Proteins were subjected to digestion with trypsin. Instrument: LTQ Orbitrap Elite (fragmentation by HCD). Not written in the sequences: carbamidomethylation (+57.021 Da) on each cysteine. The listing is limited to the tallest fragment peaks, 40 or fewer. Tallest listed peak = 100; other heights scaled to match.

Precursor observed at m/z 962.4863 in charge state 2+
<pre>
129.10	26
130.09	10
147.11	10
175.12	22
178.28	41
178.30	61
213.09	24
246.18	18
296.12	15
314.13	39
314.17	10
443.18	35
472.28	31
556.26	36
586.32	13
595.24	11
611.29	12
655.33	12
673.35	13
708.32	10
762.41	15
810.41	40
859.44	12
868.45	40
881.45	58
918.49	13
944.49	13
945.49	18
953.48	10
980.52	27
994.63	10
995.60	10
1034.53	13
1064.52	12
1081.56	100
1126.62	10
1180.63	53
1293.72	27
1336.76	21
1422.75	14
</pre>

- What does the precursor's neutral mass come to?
  Using (m/z − 1.00728) × 2, the mass is 1922.958 Da.

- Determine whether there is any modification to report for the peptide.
  No modification to report.

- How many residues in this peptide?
  18 residues.

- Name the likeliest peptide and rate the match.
  STPDTELVTVAHSNPEVK, very high

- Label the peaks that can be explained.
  147.11 [y1]; 246.18 [y2]; 472.28 [y4]; 586.32 [y5]; 673.35 [y6]; 810.41 [y7]; 881.45 [y8]; 980.52 [y9]; 1081.56 [y10]; 1180.63 [y11]; 1293.72 [y12]; 1422.75 [y13]; 762.41 [y14(2+)]; 868.45 [y16(2+)]; 129.10 [y1-18]; 130.09 [y1-17]; 655.33 [y6-18]; 859.44 [y16-18(2+)]; 953.48 [p-18(2+)]; 213.09 [internal PD]; 296.12 [internal TPD-18]; 314.13 [internal TPD]; 443.18 [internal PDTE]; 556.26 [internal PDTEL]

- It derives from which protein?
  Cyclin-dependent kinase 12 (Cdk12, Q14AX6), residues 453 to 470.

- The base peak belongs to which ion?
  m/z 1081.56 = y10; the last 10 residues (TVAHSNPEVK), charge 1+.